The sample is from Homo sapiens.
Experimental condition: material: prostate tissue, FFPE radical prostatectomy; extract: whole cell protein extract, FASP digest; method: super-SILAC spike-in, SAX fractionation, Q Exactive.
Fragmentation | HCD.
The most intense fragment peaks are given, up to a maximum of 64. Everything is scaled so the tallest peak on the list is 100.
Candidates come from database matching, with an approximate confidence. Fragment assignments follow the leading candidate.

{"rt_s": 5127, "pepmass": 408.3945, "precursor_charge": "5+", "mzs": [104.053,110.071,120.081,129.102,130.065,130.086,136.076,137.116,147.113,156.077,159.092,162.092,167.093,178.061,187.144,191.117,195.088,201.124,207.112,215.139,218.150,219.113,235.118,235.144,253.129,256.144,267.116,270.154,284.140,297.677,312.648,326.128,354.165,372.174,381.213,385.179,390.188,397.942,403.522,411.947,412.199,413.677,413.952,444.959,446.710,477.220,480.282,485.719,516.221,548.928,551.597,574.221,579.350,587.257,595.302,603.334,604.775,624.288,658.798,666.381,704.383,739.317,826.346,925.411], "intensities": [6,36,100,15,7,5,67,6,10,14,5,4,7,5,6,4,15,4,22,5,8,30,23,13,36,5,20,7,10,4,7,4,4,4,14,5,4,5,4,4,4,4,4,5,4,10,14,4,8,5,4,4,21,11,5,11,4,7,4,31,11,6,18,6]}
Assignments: 104.05 is M immonium | 110.07 is H immonium | 120.08 is F immonium | 136.08 is Y immonium | 156.08 is y(1) | 159.09 is W immonium | 167.09 is internal-GH-CO | 195.09 is internal-GH | 235.12 is y(2)-H2O | 235.14 is a(2) | 253.13 is y(2) | 256.14 is internal-PW-CO | 284.14 is internal-PW | 312.65 is y(5)++ | 326.13 is internal-MGH | 390.19 is y(3) | 403.52 is y(10)+++ | 413.68 is y(7)++ | 477.22 is y(4) | 548.93 is y(15)+++ | 604.78 is y(10)++ | 624.29 is y(5) | 739.32 is y(6) | 826.35 is y(7) | 925.41 is y(8)
Assignment: VYMGHGGKPWVSDFSHPH (very strong, 99%)
Chemical formula: C94H128N26O24S
Theoretical neutral mass: 2036.9316 Da
Bond coverage: 10 of 17
From protein: Cytosolic non-specific dipeptidase (CNDP2, Q96KP4)
Protein positions: 376-393
Observed mass: 2036.936 Da